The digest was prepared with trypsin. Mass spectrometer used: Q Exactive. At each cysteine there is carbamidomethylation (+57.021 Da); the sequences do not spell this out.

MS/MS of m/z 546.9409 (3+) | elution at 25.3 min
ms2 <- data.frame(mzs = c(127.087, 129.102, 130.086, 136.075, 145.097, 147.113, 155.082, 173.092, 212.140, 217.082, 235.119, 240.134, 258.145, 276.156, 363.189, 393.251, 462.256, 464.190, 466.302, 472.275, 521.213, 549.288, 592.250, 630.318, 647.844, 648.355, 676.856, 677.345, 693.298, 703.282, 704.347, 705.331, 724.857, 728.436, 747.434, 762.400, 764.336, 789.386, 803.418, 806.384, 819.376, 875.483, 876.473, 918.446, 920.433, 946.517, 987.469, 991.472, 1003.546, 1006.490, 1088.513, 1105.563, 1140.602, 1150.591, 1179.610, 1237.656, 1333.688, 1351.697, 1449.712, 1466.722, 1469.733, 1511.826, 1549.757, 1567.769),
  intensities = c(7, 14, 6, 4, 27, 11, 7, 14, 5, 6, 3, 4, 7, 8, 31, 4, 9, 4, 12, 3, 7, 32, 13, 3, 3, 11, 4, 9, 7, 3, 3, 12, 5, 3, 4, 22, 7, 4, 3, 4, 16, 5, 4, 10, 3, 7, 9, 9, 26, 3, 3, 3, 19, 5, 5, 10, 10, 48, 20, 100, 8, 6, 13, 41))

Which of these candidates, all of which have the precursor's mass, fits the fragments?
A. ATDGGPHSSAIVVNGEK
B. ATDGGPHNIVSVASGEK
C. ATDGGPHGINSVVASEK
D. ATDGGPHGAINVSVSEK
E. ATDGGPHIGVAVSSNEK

D

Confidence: secure, 99%
Annotated peaks: y15+ at 1466.722, y14+ at 1351.697, y16+ at 1567.769, y5+ at 549.288, y3+ at 363.189, a2+ at 145.097, y10+ at 1003.546, y7+ at 762.400, y15-NH3+ at 1449.712, y11+ at 1140.602, y1-H2O+ at 129.102, b2+ at 173.092, y16-H2O+ at 1549.757, y6+ at 648.355, y1+ at 147.113, y12+ at 1237.656, y14-H2O+ at 1333.688, y4+ at 462.256, b11+ at 991.472, y2+ at 276.156, y9+ at 946.517, b8+ at 693.298, y2-H2O+ at 258.145, b2-H2O+ at 155.082, b9+ at 764.336, y1-NH3+ at 130.086, internal-TD at 217.082, y8+ at 875.483, y15-H2O++ at 724.857, y13++ at 647.844, internal-PH at 235.119